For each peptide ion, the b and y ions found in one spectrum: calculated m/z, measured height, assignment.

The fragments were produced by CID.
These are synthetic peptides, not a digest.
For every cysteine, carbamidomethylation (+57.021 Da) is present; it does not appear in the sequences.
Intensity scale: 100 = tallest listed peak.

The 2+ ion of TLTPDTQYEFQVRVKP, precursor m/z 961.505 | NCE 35
316.187/4 [b3];
343.234/2 [y3];
413.239/1 [b4];
499.335/15 [y4];
501.790/1 [y8++];
528.266/2 [b5];
583.322/1 [y9++];
598.404/7 [y5];
629.314/2 [b6];
647.351/1 [y10++];
697.875/25 [y11++];
726.462/9 [y6];
755.388/11 [y12++];
757.373/4 [b7];
790.391/6 [b13++];
803.915/100 [y13++];
839.925/17 [b14++];
854.439/41 [y14++];
873.531/21 [y7];
903.973/48 [b15++];
910.981/2 [y15++];
920.436/4 [b8];
1002.573/15 [y8];
1049.479/3 [b9];
1165.636/18 [y9];
1196.547/3 [b10];
1293.695/6 [y10];
1324.606/4 [b11];
1394.743/21 [y11];
1423.674/6 [b12];
1509.770/3 [y12];
1579.775/5 [b13];
1606.822/16 [y13];
1678.844/7 [b14];
1707.870/1 [y14];
1806.938/1 [b15]

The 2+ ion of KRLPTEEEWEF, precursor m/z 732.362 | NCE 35
285.203/2 [b2];
295.129/1 [y2];
363.219/1 [b6++];
398.287/3 [b3];
427.740/1 [b7++];
481.208/3 [y3];
492.261/3 [b8++];
495.340/1 [b4];
585.301/15 [b9++];
596.388/1 [b5];
610.251/1 [y4];
649.822/100 [b10++];
668.314/1 [y10++];
725.430/6 [b6];
739.293/1 [y5];
854.473/11 [b7];
868.336/1 [y6];
969.384/1 [y7];
983.516/21 [b8];
1066.436/3 [y8];
1169.595/14 [b9];
1179.520/3 [y9];
1298.638/2 [b10];
1335.622/2 [y10]

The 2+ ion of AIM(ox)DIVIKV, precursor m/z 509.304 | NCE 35
185.128/10 [b2];
246.181/48 [y2];
286.213/1 [y5++];
332.164/11 [b3];
359.265/16 [y3];
417.244/21 [y7++];
447.191/7 [b4];
450.765/52 [b8++];
458.334/19 [y4];
473.786/7 [y8++];
560.275/23 [b5];
571.418/4 [y5];
659.343/41 [b6];
686.445/25 [y6];
772.427/100 [b7];
833.480/51 [y7];
900.522/13 [b8];
946.564/1 [y8]

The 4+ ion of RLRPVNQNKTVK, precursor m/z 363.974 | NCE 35
147.113/29 [y1];
159.113/1 [y4+++];
174.118/7 [y3++];
175.120/1 [b4+++];
197.127/1 [y5+++];
208.143/3 [b5+++];
213.650/18 [b3++];
238.166/3 [y4++];
239.813/1 [y6+++];
246.157/14 [b6+++];
246.181/14 [y2];
262.177/1 [b4++];
270.192/5 [b2];
277.828/1 [y7+++];
295.187/6 [y5++];
310.850/6 [y8+++];
311.711/19 [b5++];
326.858/4 [b8+++];
343.201/16 [y9+++];
347.229/67 [y3];
359.216/9 [y6++];
368.732/27 [b6++];
369.556/7 [b9+++];
395.235/4 [y10+++];
403.239/33 [b10+++];
416.238/12 [y7++];
426.294/4 [b3];
432.762/66 [b7++];
432.930/66 [y11+++];
436.262/73 [b11+++];
465.772/22 [y8++];
475.324/17 [y4];
489.783/49 [b8++];
514.298/11 [y9++];
523.346/1 [b4];
553.831/100 [b9++];
589.367/4 [y5];
604.355/7 [b10++];
648.891/2 [y11++];
717.425/1 [y6];
831.468/1 [y7];
864.516/1 [b7]

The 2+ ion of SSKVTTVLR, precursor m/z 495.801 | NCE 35
175.071/6 [b2];
175.119/6 [y1];
252.145/1 [b5++];
288.203/4 [y2];
295.187/1 [y5++];
303.166/11 [b3];
344.721/1 [y6++];
387.271/6 [y3];
402.235/42 [b4];
408.745/65 [b8++];
408.769/65 [y7++];
452.285/9 [y8++];
488.319/15 [y4];
503.282/1 [b5];
589.367/100 [y5];
604.330/1 [b6];
688.435/77 [y6];
703.398/2 [b7];
816.483/7 [b8];
816.530/7 [y7];
903.562/1 [y8]

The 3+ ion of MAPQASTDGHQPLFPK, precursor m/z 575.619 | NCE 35
196.121/1 [y3++];
203.085/4 [b2];
244.166/1 [y2];
300.138/1 [b3];
301.189/1 [y5++];
365.218/1 [y6++];
391.234/1 [y3];
428.196/1 [b4];
433.748/1 [y7++];
462.259/6 [y8++];
498.714/1 [b10++];
499.233/1 [b5];
504.318/1 [y4];
519.772/1 [y9++];
570.296/1 [y10++];
586.265/1 [b6];
601.371/2 [y5];
611.269/1 [b12++];
613.812/4 [y11++];
649.330/5 [y12++];
667.812/1 [b13++];
687.313/1 [b7];
713.360/3 [y13++];
729.429/1 [y6];
741.346/5 [b14++];
761.886/100 [y14++];
797.405/11 [y15++];
802.340/1 [b8];
923.510/1 [y8];
996.420/1 [b10];
1038.537/1 [y9];
1139.584/1 [y10];
1226.616/1 [y11]

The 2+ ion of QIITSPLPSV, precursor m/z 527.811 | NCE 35
205.118/4 [y2];
242.150/2 [b2];
302.171/87 [y3];
355.234/3 [b3];
415.255/15 [y4];
456.282/8 [b4];
512.308/23 [y5];
543.314/5 [b5];
599.340/4 [y6];
640.366/1 [b6];
700.388/4 [y7];
753.451/100 [b7];
813.472/2 [y8];
850.503/3 [b8];
926.556/1 [y9];
937.535/7 [b9]

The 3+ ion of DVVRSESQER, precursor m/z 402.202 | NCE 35
175.119/1 [y1];
215.103/11 [b2];
235.640/1 [b4++];
260.130/1 [y4++];
279.156/1 [b5++];
304.162/1 [y2];
314.171/1 [b3];
324.651/1 [y5++];
343.677/2 [b6++];
368.167/1 [y6++];
387.193/1 [b7++];
432.220/1 [y3];
446.218/4 [y7++];
451.222/1 [b8++];
470.272/1 [b4];
495.752/100 [y8++];
515.744/1 [b9++];
519.252/3 [y4];
545.286/1 [y9++];
557.304/1 [b5];
648.295/1 [y5];
686.347/1 [b6];
735.327/1 [y6];
773.379/1 [b7];
891.428/1 [y7];
901.437/1 [b8]